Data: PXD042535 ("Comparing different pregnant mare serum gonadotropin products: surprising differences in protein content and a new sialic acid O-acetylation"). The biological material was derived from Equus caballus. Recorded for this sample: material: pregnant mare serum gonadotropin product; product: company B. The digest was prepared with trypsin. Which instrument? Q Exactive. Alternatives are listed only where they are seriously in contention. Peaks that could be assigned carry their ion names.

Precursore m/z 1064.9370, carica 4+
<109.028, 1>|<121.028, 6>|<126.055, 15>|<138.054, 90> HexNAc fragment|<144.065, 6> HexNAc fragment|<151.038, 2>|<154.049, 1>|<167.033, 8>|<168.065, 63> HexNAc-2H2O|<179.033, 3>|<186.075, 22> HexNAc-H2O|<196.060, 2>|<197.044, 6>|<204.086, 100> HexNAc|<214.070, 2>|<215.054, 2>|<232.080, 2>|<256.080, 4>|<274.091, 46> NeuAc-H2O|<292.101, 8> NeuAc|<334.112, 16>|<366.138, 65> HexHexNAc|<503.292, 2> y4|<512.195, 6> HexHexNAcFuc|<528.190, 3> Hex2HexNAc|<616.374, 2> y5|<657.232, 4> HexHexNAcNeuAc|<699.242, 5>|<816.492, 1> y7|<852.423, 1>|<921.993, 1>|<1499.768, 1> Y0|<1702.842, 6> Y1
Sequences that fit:
* C[Carbamidomethyl]VYNFSILTVQR with an N-glycan of about 2757 Da, composition not settled (0.90)